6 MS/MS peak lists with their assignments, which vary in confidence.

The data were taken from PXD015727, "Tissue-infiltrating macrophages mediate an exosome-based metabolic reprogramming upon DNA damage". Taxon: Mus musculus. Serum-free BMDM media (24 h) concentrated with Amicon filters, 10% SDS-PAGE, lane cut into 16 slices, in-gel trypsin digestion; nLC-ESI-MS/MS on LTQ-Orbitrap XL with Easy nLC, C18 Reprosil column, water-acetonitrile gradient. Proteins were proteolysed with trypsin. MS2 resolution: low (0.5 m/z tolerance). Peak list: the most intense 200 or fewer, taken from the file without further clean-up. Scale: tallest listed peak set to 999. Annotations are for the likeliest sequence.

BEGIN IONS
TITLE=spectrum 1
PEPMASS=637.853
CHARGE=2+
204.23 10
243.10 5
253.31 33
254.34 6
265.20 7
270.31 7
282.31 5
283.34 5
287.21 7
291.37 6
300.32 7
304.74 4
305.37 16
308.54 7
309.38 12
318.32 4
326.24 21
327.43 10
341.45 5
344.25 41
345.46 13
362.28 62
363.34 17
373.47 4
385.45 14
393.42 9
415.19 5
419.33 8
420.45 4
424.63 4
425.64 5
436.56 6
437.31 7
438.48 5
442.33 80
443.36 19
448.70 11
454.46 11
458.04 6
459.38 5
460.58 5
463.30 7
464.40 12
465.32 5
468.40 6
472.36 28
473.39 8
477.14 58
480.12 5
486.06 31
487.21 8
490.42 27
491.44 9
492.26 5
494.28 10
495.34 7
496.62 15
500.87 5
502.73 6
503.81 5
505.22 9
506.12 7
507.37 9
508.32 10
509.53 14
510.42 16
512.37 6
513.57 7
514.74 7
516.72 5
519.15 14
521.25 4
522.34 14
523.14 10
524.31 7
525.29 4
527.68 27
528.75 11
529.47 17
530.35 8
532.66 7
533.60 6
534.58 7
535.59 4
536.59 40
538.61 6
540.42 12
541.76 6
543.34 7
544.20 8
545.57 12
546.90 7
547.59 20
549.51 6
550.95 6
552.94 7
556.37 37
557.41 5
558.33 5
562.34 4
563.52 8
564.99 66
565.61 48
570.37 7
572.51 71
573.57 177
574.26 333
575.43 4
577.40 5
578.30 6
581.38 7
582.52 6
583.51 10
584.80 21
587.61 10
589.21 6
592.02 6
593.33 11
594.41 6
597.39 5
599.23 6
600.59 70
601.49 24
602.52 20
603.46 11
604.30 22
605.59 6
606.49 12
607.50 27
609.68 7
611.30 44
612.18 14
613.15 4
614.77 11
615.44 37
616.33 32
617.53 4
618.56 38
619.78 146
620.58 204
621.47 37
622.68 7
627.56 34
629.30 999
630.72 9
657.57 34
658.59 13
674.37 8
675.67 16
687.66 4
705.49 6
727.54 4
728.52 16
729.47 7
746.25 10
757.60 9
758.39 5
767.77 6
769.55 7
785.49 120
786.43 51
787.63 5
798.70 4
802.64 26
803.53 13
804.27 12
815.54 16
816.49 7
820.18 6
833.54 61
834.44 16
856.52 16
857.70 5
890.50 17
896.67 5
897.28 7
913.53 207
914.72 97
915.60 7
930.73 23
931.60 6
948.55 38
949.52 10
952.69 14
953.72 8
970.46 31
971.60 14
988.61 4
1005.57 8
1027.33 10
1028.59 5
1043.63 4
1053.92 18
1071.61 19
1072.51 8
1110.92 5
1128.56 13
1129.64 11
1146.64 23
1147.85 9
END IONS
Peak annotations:
362.28 y4
490.42 y5 +K
618.56 y6 +Q
833.54 y9 +SAG
948.55 y10 +D
442.33 b3 +(cam)-IRD
785.49 b7
913.53 b8 +K
970.46 b9 +G
344.25 y4-H2O
472.36 y5-H2O
572.51 a5
629.30 p-H2O^2
363.34 y4 isotope
443.36 b3 isotope
473.39 y5-H2O isotope
491.44 y5 isotope
786.43 b7 isotope
834.44 y9 isotope
914.72 b8 isotope
949.52 y10 isotope
971.60 b9 isotope
Candidate peptides:
1. (cam)-IRDSAGQKGTGK | moderate, 70%

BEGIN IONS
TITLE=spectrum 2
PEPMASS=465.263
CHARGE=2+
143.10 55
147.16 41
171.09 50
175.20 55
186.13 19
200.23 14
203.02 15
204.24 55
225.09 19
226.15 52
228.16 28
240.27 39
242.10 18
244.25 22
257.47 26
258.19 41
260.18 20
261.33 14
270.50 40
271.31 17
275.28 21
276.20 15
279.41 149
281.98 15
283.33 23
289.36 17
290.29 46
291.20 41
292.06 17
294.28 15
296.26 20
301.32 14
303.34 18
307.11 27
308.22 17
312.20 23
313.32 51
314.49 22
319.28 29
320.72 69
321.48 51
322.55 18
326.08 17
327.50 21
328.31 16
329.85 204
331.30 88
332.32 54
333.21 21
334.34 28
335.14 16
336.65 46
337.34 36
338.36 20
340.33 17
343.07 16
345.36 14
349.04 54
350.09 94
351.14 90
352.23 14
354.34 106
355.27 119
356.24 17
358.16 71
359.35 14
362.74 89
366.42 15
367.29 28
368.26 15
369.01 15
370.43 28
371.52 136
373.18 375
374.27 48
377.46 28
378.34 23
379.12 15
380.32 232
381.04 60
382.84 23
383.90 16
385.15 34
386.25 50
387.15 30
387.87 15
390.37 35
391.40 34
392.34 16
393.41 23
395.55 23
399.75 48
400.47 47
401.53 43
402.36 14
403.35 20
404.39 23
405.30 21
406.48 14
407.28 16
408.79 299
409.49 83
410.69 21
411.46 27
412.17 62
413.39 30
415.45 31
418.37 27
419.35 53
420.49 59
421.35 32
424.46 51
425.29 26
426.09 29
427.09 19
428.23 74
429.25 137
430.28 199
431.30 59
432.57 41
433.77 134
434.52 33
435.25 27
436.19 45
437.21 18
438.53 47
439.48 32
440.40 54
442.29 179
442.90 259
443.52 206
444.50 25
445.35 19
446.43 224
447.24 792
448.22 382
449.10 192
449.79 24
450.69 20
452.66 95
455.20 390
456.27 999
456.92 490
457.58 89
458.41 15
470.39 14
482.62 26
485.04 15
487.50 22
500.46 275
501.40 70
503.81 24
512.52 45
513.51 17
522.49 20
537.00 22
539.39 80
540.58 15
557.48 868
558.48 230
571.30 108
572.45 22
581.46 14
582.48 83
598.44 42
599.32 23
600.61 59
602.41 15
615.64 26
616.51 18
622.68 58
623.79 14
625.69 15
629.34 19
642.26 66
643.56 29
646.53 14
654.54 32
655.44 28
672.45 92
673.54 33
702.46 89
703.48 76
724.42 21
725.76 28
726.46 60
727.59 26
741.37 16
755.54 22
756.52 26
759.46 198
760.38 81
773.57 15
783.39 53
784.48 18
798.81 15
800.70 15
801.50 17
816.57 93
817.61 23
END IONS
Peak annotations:
147.16 y1 +K
557.48 y4 +PQK(cam)
279.41 y4^2
672.45 y5 +D
759.46 y6 +S
380.32 y6^2
816.57 y7 +G
408.79 y7^2
171.09 b2 +LG
258.19 b3 +S
373.18 b4 +D
783.39 b7 +PQK(cam)
355.27 b4-H2O
442.29 y3-H2O or a5
456.27 p-H2O^2
356.24 b4-H2O isotope
374.27 b4 isotope
558.48 y4 isotope
673.54 y5 isotope
760.38 y6 isotope
784.48 b7 isotope
817.61 y7 isotope
Candidate peptides:
1. LGSDPQK(cam)K | moderate, 70%

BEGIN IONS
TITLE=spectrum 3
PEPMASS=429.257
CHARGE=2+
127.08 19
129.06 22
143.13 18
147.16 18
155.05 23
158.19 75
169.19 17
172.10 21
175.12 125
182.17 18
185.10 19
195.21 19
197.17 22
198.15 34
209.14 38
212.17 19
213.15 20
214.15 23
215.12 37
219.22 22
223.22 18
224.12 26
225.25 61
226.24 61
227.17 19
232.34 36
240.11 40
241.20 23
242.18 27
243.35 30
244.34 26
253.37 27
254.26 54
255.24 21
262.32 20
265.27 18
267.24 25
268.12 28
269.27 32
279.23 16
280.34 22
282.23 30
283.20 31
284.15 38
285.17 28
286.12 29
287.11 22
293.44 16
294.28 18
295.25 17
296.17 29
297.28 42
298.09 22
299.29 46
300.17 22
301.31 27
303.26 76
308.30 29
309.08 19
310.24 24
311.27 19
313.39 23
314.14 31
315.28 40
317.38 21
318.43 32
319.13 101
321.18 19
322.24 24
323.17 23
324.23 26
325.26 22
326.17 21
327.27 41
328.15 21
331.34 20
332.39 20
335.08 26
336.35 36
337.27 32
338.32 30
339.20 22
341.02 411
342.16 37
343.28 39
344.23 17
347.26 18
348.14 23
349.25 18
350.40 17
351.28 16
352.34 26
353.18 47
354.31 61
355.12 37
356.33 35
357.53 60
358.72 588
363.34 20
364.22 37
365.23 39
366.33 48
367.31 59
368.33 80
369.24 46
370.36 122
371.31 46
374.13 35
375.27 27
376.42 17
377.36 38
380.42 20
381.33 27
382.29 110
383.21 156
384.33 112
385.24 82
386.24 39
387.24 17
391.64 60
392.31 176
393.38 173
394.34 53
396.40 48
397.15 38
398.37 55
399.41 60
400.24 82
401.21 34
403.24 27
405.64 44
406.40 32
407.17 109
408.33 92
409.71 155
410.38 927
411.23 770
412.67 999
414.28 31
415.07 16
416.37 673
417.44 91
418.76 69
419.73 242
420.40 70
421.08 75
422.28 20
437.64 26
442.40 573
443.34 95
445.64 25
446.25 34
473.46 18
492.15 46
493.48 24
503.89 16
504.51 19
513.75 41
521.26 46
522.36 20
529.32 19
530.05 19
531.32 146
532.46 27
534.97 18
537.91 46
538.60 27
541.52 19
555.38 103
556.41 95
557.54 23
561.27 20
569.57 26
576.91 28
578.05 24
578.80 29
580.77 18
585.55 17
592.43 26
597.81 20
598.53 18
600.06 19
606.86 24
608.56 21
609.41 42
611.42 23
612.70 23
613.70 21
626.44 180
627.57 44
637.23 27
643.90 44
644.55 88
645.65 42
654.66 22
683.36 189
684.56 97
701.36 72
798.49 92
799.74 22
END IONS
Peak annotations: no ion series assigned
Candidate peptides: unidentified

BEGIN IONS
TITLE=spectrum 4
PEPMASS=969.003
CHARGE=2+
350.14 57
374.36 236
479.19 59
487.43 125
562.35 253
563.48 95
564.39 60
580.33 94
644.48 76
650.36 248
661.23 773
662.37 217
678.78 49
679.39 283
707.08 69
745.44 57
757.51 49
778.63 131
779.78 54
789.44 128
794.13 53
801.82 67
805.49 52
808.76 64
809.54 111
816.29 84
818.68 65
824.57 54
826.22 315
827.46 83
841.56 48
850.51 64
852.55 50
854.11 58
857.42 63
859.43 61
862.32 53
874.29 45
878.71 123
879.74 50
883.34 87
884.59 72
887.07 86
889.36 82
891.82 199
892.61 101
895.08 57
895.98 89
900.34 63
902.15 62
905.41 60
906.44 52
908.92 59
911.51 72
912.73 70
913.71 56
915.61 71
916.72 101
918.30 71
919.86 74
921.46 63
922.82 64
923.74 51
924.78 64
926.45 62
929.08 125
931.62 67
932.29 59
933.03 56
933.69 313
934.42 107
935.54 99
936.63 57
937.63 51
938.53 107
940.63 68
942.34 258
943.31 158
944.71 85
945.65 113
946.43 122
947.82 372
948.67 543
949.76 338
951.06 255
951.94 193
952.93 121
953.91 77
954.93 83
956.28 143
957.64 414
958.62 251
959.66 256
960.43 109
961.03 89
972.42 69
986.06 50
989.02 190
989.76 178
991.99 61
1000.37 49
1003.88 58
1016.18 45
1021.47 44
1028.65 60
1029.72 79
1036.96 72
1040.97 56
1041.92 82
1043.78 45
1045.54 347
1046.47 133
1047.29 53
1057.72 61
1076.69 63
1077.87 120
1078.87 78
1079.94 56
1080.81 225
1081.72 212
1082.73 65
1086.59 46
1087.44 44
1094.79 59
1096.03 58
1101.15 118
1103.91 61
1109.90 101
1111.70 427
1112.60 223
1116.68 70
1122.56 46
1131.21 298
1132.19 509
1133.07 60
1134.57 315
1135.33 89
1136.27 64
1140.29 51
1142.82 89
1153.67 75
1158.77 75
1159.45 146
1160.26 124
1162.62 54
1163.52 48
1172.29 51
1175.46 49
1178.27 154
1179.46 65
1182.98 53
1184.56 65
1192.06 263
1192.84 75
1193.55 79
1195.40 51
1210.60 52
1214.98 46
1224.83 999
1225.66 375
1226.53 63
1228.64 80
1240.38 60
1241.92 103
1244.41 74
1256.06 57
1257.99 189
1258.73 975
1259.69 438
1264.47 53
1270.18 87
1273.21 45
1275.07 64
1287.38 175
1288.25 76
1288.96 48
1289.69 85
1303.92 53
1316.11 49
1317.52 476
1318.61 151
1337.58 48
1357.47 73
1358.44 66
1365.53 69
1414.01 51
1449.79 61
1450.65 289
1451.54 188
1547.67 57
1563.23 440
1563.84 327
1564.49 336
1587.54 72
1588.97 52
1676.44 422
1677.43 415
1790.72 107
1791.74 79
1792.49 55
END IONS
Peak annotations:
374.36 y3 +LNK
487.43 y4 +I
650.36 y5 +Y
778.63 y6 +Q
948.67 y8 +GL
1111.70 y9 +Y
1258.73 y10 +F
350.14 b2 +(cam)-YE
479.19 b3 +E
580.33 b4 +T
679.39 b5 +V
826.22 b6 +F
1159.45 b9 +YGL
1450.65 b11 +QY
1563.84 b12 +I
931.62 y8-NH3
562.35 b4-H2O
563.48 b4-H2O isotope
779.78 y6 isotope
949.76 y8 isotope
1112.60 y9 isotope
1160.26 b9 isotope
1259.69 y10 isotope
1451.54 b11 isotope
Candidate peptides:
1. (cam)-YEETVFYGLQYILNK | weak, 50%
2. YE(cam)ETVFYGLQYILNK | very weak, 10%
3. YEE(cam)TVFYGLQYILNK | very weak, 10%
The doubt is over which residue is modified.

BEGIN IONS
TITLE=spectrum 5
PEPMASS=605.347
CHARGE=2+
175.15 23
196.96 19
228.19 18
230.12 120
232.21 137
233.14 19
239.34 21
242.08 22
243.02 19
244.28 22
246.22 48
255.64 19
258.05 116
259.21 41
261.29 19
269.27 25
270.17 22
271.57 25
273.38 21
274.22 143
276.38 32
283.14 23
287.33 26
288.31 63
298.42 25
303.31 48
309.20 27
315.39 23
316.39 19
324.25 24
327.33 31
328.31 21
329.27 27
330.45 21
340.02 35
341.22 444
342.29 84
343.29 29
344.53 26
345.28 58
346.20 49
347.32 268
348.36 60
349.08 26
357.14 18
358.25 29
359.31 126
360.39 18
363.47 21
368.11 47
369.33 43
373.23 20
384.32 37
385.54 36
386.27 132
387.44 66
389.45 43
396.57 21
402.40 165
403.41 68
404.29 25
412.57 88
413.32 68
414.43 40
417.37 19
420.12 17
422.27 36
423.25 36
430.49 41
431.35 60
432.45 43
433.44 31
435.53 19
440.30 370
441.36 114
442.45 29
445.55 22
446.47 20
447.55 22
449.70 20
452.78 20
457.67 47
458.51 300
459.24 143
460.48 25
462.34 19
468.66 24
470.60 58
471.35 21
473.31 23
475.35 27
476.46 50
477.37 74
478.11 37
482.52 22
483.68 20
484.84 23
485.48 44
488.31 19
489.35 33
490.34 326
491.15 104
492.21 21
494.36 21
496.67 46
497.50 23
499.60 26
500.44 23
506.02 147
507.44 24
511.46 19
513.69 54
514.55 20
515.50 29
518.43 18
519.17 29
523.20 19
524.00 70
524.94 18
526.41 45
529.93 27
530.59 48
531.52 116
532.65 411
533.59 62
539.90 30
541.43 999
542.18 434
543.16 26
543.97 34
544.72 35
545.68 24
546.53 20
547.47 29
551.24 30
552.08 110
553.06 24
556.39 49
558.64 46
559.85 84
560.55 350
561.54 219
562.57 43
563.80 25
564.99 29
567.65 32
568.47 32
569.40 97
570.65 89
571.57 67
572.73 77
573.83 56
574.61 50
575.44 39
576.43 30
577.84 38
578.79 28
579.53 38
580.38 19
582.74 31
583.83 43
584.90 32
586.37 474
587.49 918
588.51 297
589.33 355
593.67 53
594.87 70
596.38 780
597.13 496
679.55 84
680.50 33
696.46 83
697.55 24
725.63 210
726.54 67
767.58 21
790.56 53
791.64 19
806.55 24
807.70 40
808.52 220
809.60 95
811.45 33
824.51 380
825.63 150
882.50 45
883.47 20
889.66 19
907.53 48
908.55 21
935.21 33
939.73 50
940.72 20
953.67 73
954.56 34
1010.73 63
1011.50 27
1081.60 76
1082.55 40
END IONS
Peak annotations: no ion series assigned
Candidate peptides: unidentified

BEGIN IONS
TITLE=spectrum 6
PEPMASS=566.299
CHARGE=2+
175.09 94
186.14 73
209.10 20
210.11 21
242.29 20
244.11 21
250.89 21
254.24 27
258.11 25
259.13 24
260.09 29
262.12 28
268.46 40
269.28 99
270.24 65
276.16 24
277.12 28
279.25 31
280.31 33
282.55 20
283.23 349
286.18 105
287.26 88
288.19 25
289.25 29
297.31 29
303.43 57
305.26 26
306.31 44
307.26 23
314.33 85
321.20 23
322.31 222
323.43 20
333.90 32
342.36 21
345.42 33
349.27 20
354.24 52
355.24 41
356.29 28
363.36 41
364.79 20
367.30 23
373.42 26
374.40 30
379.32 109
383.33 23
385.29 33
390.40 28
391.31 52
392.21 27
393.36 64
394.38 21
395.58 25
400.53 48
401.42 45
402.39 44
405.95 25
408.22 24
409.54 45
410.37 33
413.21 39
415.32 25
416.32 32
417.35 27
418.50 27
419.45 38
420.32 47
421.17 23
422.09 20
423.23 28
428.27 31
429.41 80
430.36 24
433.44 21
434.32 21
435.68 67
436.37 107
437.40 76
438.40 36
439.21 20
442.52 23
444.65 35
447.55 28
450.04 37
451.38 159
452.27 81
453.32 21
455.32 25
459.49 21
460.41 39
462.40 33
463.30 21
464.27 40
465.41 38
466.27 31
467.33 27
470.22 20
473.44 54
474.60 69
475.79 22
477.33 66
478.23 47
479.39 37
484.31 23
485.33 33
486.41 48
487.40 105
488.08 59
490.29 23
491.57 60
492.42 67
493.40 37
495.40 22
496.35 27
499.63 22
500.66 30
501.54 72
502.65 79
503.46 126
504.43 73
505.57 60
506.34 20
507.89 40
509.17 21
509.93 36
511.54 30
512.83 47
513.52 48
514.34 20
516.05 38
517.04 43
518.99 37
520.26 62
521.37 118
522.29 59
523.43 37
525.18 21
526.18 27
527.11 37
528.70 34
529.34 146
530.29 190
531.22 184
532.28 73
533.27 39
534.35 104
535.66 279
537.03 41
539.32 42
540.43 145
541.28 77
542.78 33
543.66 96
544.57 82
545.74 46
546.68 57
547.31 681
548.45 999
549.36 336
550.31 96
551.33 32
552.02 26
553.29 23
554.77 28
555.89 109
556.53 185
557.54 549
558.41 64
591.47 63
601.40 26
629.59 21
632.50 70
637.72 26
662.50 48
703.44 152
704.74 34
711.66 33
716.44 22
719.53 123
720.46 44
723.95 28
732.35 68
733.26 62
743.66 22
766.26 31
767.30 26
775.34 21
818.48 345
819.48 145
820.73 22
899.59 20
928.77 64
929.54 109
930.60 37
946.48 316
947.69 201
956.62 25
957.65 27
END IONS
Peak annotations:
175.09 y1 +R
416.32 y3 +LQ
503.46 y4 +S
703.44 y6 +AE
818.48 y7 +D
946.48 y8 +Q
186.14 b1 +(cam)-K
314.33 b2 +Q
429.41 b3 +D
716.44 b6 +AES
286.18 a2 or y2-NH3
929.54 y8-NH3 or a8
557.54 p-H2O^2
430.36 b3 isotope
819.48 y7 isotope
Candidate peptides:
1. (cam)-KQDAESLQR | moderate, 75%
2. K(cam)QDAESLQR | very weak, 15%
The doubt is over which residue is modified.
Protein's organism: Mus musculus